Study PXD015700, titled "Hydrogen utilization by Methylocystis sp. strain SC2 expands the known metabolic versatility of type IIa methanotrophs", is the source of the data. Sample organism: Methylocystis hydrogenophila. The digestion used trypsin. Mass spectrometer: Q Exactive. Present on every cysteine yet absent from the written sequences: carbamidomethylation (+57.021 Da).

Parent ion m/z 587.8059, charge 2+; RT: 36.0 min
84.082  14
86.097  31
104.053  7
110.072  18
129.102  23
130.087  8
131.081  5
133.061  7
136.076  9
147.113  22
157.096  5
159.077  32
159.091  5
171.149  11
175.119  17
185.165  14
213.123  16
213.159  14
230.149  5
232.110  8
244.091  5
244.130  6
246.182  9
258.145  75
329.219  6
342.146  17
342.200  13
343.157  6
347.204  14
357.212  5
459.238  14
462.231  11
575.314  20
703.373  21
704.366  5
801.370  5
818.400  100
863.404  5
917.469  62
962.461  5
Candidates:
* TGVVDQIDATR (0.99)
Chemical formula: C48H83N15O19
Calculated mass: 1173.5990 Da
Precursor mass error: -1.5 ppm
Backbone bonds with an ion: 8 of 10
Source protein: DNA-directed RNA polymerase subunit beta (rpoB, A0ABX6EIZ4)
Location: 733-743
Marked peaks: 175.119: y1, 347.204: y3, 462.231: y4, 575.314: y5, 703.373: y6, 818.400: y7, 917.469: y8, 459.238: y8++, 159.077: b2, 258.145: b3, 357.212: b4, 801.370: y7-NH3, 131.081: a2, 230.149: a3, 329.219: a4, 129.102: internal-GV-CO, 157.096: internal-GV, 244.091: internal-DQ, 86.097: Imm-L/I